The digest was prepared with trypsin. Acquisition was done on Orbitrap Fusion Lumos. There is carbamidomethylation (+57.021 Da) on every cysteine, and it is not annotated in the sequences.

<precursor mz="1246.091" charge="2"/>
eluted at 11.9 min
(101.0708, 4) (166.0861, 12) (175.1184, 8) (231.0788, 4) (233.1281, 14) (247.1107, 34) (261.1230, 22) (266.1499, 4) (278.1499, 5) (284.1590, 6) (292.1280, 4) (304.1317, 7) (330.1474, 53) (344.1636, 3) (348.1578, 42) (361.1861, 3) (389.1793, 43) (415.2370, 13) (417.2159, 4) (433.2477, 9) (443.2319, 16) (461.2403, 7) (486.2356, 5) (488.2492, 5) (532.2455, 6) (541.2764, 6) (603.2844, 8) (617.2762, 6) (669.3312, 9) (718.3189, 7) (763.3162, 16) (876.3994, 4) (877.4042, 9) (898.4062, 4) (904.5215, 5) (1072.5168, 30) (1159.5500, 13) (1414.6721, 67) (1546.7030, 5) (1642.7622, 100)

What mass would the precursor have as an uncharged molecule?
First m/z − 1.00728, then × 2: 2490.167 Da.

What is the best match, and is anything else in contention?
VM[+15.9949]TIPYQPMPASSPVICAGGQDR (0.99)

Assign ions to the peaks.
y1 at 175.1184, y5 at 532.2455, y6 at 603.2844, y7 at 763.3162, y8 at 876.3994, y10 at 1072.5168, y11 at 1159.5500, y14 at 1414.6721, y16 at 1642.7622, b2 at 247.1107, b3 at 348.1578, b4 at 461.2403, y17-NH3++ at 877.4042, b3-CH4SO at 284.1590, b3-H2O at 330.1474, b4-H2O at 443.2319, a4 at 433.2477, int PY-CO at 233.1281, int PY at 261.1230, int YQ at 292.1280, int PYQ at 389.1793, int PYQP at 486.2356, int PVICA at 541.2764, int PYQPM at 617.2762, imm Q at 101.0708

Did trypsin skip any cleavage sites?
It has none.

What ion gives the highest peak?
Identity of m/z 1642.7622: y16 - the last 16 residues (PMPASSPVICAGGQDR), charge 1+.